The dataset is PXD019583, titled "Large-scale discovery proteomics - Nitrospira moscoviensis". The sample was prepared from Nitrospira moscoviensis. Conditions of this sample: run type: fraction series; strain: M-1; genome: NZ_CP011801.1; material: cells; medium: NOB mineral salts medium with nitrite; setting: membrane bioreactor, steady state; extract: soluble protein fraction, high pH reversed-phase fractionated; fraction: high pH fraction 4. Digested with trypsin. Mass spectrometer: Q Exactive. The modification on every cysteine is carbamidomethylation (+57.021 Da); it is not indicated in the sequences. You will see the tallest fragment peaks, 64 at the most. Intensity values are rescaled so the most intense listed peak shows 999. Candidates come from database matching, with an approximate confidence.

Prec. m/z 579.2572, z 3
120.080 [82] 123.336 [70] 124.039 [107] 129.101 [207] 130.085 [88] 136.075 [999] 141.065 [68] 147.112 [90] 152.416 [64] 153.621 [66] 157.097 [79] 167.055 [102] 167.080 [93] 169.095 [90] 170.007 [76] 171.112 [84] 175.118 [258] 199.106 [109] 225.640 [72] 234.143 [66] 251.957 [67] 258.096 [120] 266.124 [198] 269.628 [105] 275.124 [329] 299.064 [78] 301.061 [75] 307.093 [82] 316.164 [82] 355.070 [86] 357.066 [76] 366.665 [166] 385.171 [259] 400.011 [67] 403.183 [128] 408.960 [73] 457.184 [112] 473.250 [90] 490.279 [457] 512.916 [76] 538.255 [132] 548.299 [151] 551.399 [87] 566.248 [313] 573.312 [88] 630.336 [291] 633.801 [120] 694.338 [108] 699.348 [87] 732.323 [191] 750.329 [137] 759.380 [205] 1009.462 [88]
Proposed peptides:
* HHQYPSYEGM(+15.99)PAFR | 99%
Chemical formula: C78H106N22O22S
Calculated mass: 1734.7573 Da
Error: -4.3 ppm
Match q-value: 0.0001
Protein match: Aminotransferase (dapL, A0A0K2G7A0)
Residues: 66-79
Observed mass: 1734.750 Da
Order not shown by the fragments: P5-S6, Y7-E8, G9-M10, P11-F13
Interpreted peaks:
120.080 [82][imm(F)] 123.336 [70][?] 124.039 [107][?] 129.101 [207][?] 130.085 [88][?] 136.075 [999][imm(Y)] 141.065 [68][?] 147.112 [90][?] 152.416 [64][?] 153.621 [66][?] 157.097 [79][?] 167.055 [102][?] 167.080 [93][?] 169.095 [90][internal PA] 170.007 [76][?] 171.112 [84][?] 175.118 [258][y1] 199.106 [109][?] 225.640 [72][?] 234.143 [66][?] 251.957 [67][?] 258.096 [120][?] 266.124 [198][internal HQ] 269.628 [105][?] 275.124 [329][b2] 299.064 [78][?] 301.061 [75][?] 307.093 [82][?] 316.164 [82][internal PAF] 355.070 [86][?] 357.066 [76][?] 366.665 [166][b6-H2O²⁺] 385.171 [259][b3-H2O] 400.011 [67][?] 403.183 [128][b3] 408.960 [73][?] 457.184 [112][?] 473.250 [90][y4-NH3] 490.279 [457][y4] 512.916 [76][?] 538.255 [132][a4] 548.299 [151][?] 551.399 [87][?] 566.248 [313][b4] 573.312 [88][y5-CH4SO] 630.336 [291][y6-CH4SO] 633.801 [120][?] 694.338 [108][y6] 699.348 [87][?] 732.323 [191][b6-H2O] 750.329 [137][b6] 759.380 [205][y7-CH4SO] 1009.462 [88][?]